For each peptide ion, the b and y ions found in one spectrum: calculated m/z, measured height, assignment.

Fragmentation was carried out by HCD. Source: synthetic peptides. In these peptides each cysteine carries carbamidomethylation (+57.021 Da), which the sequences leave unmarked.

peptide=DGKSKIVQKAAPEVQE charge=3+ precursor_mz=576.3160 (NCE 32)
148.0604 54 y1
173.0557 2 b2
276.1190 29 y2
301.1506 7 b3
364.7187 3 b7++
375.1874 4 y3
388.1827 8 b4
492.7955 4 b9++
516.2776 12 b5
528.3140 8 b10++
563.8326 35 b11++
601.2828 4 y5
606.3351 7 y11++
612.3589 9 b12++
629.3617 14 b6
676.8802 100 b13++
726.4145 77 b14++
728.4301 11 b7
790.4437 12 b15++
856.4887 10 b8
984.5837 2 b9
1055.6207 3 b10
1126.6578 11 b11

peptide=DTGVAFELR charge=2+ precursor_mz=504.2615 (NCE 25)
175.1190 2 y1
217.0819 22 b2
274.1034 21 b3
288.2030 6 y2
318.1792 2 y5++
367.7134 1 y6++
373.1718 16 b4
396.2242 1 y7++
417.2456 7 y3
444.2089 7 b5
446.7480 1 y8++
564.3140 30 y4
635.3511 100 y5
734.4196 9 y6
791.4410 46 y7

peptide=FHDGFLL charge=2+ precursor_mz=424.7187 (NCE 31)
132.1019 100 y1
245.1860 11 y2
285.1346 62 b2
400.1616 23 b3
457.1830 52 b4
604.2514 83 b5
717.3355 22 b6

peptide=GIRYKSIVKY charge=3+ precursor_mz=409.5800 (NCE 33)
164.1106 1 b3++
171.1128 13 b2
182.0812 71 y1
261.6679 4 y4++
309.6897 7 b5++
310.1761 100 y2
327.2139 100 b3
353.2057 43 b6++
369.2314 2 y6++
409.2445 61 y3
409.7478 21 b7++
459.2820 8 b8++
490.2773 34 b4
522.3286 11 y4
523.3295 19 b9++
528.8137 8 y8++
609.3607 27 y5
618.3722 99 b5
705.4042 29 b6
737.4556 2 y6
818.4883 31 b7
900.5189 2 y7
917.5567 30 b8

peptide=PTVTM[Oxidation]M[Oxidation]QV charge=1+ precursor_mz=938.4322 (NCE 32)
199.1077 26 b2
246.1448 22 y2
298.1761 23 b3
393.1802 100 y3
399.2238 47 b4
540.2156 60 y4
546.2592 41 b5
641.2633 45 y5
693.2946 11 b6
740.3317 12 y6
821.3532 16 b7

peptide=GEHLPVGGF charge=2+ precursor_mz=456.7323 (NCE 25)
166.0863 100 y1
223.1077 47 y2
280.1292 21 y3
324.1302 21 b3
374.1928 4 b8++
379.1976 2 y4
437.2143 61 b4
476.2504 8 y5
534.2671 8 b5
589.3344 2 y6
633.3355 42 b6
690.3569 29 b7
747.3784 53 b8

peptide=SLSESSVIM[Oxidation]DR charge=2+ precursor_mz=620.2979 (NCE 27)
175.1190 9 y1
201.1234 83 b2
288.1554 24 b3
290.1459 9 y2
412.2025 6 y7++
417.1980 8 b4
437.1813 26 y3
476.7238 2 y8++
504.2300 5 b5
520.2399 14 y9++
550.2654 65 y4
576.7819 3 y10++
591.2620 2 b6
649.3338 29 y5
690.3304 2 b7
736.3658 52 y6
823.3978 87 y7
952.4404 29 y8
1039.4724 100 y9

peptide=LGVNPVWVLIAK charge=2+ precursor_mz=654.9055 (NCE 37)
147.1128 30 y1
171.1128 60 b2
218.1499 62 y2
270.1812 41 b3
331.2340 38 y3
384.2242 31 b4
444.3181 75 y4
463.2971 33 y8++
481.2769 5 b5
543.3865 43 y5
729.4658 100 y6
766.4246 5 b7
828.5342 30 y7
865.4930 8 b8
925.5870 95 y8
978.5771 3 b9
1039.6299 25 y9
1138.6982 1 y10
1195.7197 7 y11

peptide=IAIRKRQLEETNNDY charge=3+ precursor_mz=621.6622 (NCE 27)
182.0812 37 y1
185.1284 3 b2
297.1081 18 y2
411.1510 2 y3
490.3298 2 b8++
554.8511 10 b9++
619.3724 17 b10++
669.8962 10 b11++
726.9177 45 b12++
783.9391 51 b13++
841.4526 100 b14++

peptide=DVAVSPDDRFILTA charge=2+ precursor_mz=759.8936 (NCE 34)
191.1026 21 y2
215.1026 73 b2
286.1397 100 b3
304.1867 3 y3
385.2082 15 b4
472.2402 6 b5
524.2771 5 y9++
720.4403 9 y6
835.4672 33 y7
950.4942 23 y8
955.4479 2 b9
1047.5470 45 y9
1102.5164 3 b10
1134.5790 36 y10
1215.6005 5 b11
1233.6473 8 y11
1304.6844 4 y12
1328.6844 2 b12